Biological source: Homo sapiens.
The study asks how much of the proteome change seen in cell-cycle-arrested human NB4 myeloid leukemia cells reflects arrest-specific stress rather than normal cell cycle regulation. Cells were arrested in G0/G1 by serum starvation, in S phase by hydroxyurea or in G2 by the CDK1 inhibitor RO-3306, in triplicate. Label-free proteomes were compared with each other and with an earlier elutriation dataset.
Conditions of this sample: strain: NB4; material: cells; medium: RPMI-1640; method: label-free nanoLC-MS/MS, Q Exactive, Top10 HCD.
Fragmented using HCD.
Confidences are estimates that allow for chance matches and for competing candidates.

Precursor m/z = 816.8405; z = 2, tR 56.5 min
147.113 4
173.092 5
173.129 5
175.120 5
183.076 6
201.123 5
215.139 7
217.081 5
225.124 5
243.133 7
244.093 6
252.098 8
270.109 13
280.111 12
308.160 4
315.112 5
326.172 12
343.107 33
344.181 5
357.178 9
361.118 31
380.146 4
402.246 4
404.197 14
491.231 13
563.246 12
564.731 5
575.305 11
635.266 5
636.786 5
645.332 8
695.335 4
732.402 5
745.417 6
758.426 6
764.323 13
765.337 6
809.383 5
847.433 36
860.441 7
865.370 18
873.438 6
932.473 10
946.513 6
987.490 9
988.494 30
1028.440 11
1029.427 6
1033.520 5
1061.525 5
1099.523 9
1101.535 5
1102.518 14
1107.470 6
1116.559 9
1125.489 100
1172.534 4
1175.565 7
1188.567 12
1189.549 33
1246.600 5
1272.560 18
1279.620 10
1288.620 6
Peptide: EAC[Carbamidomethyl]FPYTGTDSPC[Carbamidomethyl]K - 99%
Chemical formula: C69H101N17O25S2
Intensity explained: 43%
Protein: Dipeptidyl peptidase 1 (CTSC, P53634)
Organism: Homo sapiens
Neutral mass: 1631.666 Da
Residues the ladder does not order: E1-C3, G8-D10, P12-C13
Identified fragments: 147.113 y1 | 404.197 y3 | 491.231 y4 | 764.323 y7 | 865.370 y8 | 1028.440 y9 | 1125.489 y10 | 563.246 y10 2+ | 1272.560 y11 | 636.786 y11 2+ | 361.118 b3 | 1107.470 y10-H2O | 183.076 b2-H2O | 343.107 b3-H2O | 173.092 a2 | 217.081 internal TD | 635.266 internal PYTGTD